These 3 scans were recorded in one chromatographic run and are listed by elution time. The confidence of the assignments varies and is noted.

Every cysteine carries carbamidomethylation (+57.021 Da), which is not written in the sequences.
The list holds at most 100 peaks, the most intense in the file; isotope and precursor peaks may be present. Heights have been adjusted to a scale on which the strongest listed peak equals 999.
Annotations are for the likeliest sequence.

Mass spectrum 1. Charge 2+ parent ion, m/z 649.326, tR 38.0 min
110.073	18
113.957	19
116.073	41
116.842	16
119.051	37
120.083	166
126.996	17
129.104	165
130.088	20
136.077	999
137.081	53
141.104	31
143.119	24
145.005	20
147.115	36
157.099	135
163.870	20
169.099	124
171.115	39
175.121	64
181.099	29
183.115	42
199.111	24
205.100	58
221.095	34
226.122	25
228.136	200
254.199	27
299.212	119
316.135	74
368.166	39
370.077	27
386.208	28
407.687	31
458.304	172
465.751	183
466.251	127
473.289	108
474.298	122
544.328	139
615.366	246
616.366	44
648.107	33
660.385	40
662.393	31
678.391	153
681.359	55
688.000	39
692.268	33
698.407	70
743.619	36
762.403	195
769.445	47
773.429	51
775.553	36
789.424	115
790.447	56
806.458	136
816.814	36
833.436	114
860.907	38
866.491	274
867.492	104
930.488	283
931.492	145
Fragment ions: y1 +R = 175.12, y4 +INA = 473.29, y5 +A = 544.33, y6 +A = 615.37, y7 +M[+15.9949] = 762.40, y8 +A = 833.44, y9 +P = 930.49, y9 2+ = 465.75, b2 +FG = 205.10, b3 +Y = 368.17, y7-CH4SO = 698.41, y8-CH4SO = 769.45, y9-CH4SO = 866.49, internal-PA-CO = 141.10, internal-PA = 169.10, internal-GY = 221.10, internal-IN = 228.14, internal-PAM[+15.9949] = 316.14, immonium F = 120.08, immonium Y = 136.08, immonium Y isotope = 137.08, y9 2+ isotope = 466.25, y6 isotope = 616.37, y9-CH4SO isotope = 867.49, y9 isotope = 931.49
Call: FGYPAM[+15.9949]AAINAR
Chance of being right: 0.99
Mods: oxidation on M6; Taxon: Homo sapiens

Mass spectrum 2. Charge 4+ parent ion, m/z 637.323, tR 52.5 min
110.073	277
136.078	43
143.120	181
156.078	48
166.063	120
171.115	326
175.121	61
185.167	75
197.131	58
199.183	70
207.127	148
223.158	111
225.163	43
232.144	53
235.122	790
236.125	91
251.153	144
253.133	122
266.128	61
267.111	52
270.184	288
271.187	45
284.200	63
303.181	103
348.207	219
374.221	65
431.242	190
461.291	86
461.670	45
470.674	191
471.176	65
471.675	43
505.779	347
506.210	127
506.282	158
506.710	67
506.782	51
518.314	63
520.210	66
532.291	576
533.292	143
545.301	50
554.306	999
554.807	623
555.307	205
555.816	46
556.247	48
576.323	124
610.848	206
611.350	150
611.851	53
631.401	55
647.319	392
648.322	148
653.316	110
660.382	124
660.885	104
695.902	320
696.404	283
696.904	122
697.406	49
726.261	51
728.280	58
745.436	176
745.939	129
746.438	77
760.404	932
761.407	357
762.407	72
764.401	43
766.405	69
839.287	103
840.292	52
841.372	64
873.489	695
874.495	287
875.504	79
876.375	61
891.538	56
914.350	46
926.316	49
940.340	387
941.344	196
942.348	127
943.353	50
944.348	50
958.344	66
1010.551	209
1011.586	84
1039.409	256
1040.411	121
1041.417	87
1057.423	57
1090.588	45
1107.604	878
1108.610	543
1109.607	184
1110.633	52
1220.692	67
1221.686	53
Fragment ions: y1 +R = 175.12, y2 +G = 232.14, y3 +A = 303.18, y4 +A = 374.22, y5 +G = 431.24, y6 +T = 532.29, y7 +D = 647.32, y8 +L = 760.40, y9 +I = 873.49, y10 +H = 1010.55, y10 2+ = 505.78, y11 +P = 1107.60, y11 2+ = 554.31, y12 +L = 1220.69, y12 2+ = 610.85, y13 2+ +V = 660.38, y14 2+ +A = 695.90, y15 2+ +V = 745.44, b7 = 958.34, b8 +V = 1057.42, y11-H2O 2+ = 545.30, b7-H2O = 940.34, b7-H2O 2+ = 470.67, b8-H2O = 1039.41, b8-H2O 2+ = 520.21, internal-VA-CO = 143.12, internal-VA = 171.12, internal-PH-CO = 207.13, internal-HI-CO = 223.16, internal-PH = 235.12, internal-HI = 251.15, internal-EH = 267.11, internal-VVA = 270.18, internal-AVL = 284.20, internal-LPH = 348.21, internal-LPHI = 461.29, internal-PHILD = 576.32, immonium H = 110.07, internal-PH isotope = 236.13, internal-VVA isotope = 271.19, b7-H2O 2+ isotope = 471.18, b7-H2O 2+ 2nd isotope = 471.68, y10 2+ isotope = 506.28, y10 2+ 2nd isotope = 506.78, y6 isotope = 533.29, y11 2+ isotope = 554.81, y11 2+ 2nd isotope = 555.31, y12 2+ isotope = 611.35, y12 2+ 2nd isotope = 611.85, y7 isotope = 648.32, y13 2+ isotope = 660.89, y14 2+ isotope = 696.40, y14 2+ 2nd isotope = 696.90, y14 2+ 3rd isotope = 697.41, y15 2+ isotope = 745.94, y15 2+ 2nd isotope = 746.44, y8 isotope = 761.41, y8 2nd isotope = 762.41, y9 isotope = 874.50, y9 2nd isotope = 875.50, b7-H2O isotope = 941.34, b7-H2O 2nd isotope = 942.35, b7-H2O 3rd isotope = 943.35, b8-H2O isotope = 1040.41, b8-H2O 2nd isotope = 1041.42, y11 isotope = 1108.61, y11 2nd isotope = 1109.61, y12 isotope = 1221.69
Call: CEEHQ[+0.9840]LCVVAVLPHILDTGAAGR
Chance of being right: 0.95
Mods: deamidation on Q5; Taxon: Homo sapiens

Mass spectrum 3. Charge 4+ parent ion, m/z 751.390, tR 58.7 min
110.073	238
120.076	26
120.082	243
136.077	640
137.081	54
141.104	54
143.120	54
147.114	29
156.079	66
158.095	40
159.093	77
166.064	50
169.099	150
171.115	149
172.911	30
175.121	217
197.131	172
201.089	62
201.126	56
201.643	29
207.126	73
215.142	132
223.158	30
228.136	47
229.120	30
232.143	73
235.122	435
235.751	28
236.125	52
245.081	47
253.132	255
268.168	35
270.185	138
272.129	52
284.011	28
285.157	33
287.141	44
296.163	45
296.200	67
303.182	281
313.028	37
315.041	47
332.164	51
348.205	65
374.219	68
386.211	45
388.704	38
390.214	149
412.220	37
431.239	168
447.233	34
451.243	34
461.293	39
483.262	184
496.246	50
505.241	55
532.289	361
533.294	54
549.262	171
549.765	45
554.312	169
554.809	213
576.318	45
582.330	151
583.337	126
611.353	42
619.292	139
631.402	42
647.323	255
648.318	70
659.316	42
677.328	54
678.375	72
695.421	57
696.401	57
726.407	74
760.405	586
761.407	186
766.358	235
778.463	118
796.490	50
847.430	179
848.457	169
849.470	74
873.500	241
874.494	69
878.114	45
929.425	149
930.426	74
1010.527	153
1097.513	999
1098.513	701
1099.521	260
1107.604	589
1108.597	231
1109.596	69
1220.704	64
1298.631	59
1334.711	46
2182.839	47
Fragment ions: y1 +R = 175.12, y2 +G = 232.14, y3 +A = 303.18, y4 +A = 374.22, y5 +G = 431.24, y6 +T = 532.29, y7 +D = 647.32, y8 +L = 760.41, y9 +I = 873.50, y11 +PH = 1107.60, y11 2+ = 554.31, y12 +L = 1220.70, b12 3+ = 505.24, y1-NH3 = 158.10, b10-NH3 2+ = 619.29, internal-VVA = 270.19, internal-LPH = 348.21, internal-LPHI = 461.29, internal-PHILD = 576.32, immonium H = 110.07, y6 isotope = 533.29, y11 2+ isotope = 554.81, y8 isotope = 761.41
Call: AKRTCEEHQ[+0.9840]LCVVAVLPHILDTGAAGR
Chance of being right: 0.75
Other candidates: AKRTCEEHQLCVVAVLPHILDTGAAGR via the M+1 peak 0.15
Taxon: Homo sapiens
Further peaks fit a co-eluting peptide: EIAEAYLGYPVTNAVITVPAYFNDSQR (4+, m/z 751.13): y3 = 390.21, y6 = 766.36, b8 = 847.43, y7 = 929.43, y9 = 1097.51

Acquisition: This sample is of Homo sapiens origin. The spectra were recorded with HCD fragmentation.